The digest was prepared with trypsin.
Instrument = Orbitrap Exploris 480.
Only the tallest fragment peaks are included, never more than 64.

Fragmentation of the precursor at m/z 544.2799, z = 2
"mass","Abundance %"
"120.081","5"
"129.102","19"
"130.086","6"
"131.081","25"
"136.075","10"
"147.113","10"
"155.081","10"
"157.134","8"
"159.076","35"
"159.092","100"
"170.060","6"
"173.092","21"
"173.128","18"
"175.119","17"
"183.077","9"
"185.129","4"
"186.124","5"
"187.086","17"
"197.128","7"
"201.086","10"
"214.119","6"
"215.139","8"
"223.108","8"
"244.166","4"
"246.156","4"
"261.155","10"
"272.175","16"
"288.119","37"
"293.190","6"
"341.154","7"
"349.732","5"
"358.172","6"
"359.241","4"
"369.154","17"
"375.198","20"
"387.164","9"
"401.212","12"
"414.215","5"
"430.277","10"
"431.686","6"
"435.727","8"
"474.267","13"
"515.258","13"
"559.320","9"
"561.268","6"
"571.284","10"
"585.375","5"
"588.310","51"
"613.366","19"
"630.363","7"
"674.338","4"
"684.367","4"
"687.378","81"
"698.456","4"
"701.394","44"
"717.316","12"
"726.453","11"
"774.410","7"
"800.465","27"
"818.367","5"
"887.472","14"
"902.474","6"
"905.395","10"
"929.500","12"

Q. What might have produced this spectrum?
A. EAWINVNNK
Conf.: 0.99

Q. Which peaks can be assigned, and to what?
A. 159.092 immonium W, 588.310 y_5, 701.394 y_6, 173.092 a_2, 375.198 y_3, 129.102 y_1-H2O, 369.154 b_3-H2O, 887.472 y_7, 474.267 y_4, 261.155 y_2, 201.086 b_2, 147.113 y_1, 571.284 y_5-NH3, 183.077 b_2-H2O, 387.164 b_3, 435.727 y_7-NH3++, 130.086 y_1-NH3, 358.172 y_3-NH3, 414.215 int(WIN), 684.367 y_6-NH3
Looks chimeric with: SAEIGAEALAR, charge 2, m/z 544.29; its peaks: 159.076 b_2, 175.119 y_1, 246.156 y_2, 288.119 b_3, 359.241 y_3, 430.277 y_4, 559.320 y_5, 687.378 y_7, 800.465 y_8, 929.500 y_9